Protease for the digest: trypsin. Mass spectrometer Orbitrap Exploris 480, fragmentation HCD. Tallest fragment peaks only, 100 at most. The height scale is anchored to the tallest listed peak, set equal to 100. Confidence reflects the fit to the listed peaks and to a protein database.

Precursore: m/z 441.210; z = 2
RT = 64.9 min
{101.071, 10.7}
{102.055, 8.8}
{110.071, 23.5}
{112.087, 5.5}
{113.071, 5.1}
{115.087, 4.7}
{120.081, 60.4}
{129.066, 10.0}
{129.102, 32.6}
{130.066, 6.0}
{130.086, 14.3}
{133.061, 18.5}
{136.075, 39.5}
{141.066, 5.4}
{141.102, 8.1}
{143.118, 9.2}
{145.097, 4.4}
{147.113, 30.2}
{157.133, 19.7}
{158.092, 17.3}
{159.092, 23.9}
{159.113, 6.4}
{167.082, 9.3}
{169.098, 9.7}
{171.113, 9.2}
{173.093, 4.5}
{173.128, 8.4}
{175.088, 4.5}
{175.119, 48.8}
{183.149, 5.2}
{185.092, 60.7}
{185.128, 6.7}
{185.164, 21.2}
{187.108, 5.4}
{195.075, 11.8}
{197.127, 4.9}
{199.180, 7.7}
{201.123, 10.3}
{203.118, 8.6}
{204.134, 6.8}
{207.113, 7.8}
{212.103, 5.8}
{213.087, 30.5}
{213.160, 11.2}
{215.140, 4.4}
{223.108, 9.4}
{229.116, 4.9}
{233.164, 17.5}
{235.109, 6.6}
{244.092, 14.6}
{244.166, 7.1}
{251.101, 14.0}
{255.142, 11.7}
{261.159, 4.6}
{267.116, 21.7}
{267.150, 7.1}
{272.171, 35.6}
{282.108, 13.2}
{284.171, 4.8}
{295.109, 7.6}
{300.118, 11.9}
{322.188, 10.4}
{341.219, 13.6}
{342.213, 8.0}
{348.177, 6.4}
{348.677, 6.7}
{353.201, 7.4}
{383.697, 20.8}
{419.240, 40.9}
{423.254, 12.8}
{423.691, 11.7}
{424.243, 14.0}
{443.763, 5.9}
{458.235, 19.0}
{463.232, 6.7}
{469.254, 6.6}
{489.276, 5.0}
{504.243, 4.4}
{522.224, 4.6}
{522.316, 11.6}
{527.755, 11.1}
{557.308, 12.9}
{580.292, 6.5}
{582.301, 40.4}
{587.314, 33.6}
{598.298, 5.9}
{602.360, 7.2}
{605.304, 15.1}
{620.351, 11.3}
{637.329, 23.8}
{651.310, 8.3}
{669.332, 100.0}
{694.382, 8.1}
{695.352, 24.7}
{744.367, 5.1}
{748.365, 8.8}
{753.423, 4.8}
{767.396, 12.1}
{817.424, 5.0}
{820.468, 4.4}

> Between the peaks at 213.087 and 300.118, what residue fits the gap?
Between the peaks lies a gap of 87.031, matching serine (S), for which the residue mass is 87.032.

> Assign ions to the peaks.
175.119 -> y_1; 272.171 -> y_2; 419.240 -> y_3; 582.301 -> y_4; 669.332 -> y_5; 383.697 -> y_6^2; 213.087 -> b_2; 300.118 -> b_3; 158.092 -> y_1-NH3; 255.142 -> y_2-NH3; 195.075 -> b_2-H2O; 282.108 -> b_3-H2O; 185.092 -> a_2; 112.087 -> Imm-R-NH3; 120.081 -> Imm-F; 136.075 -> Imm-Y

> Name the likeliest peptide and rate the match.
* DPSYFPR (prob. 99%)

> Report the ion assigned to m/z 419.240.
m/z 419.240 is labelled y_3, which refers to the last 3 residues (FPR), charge 1+.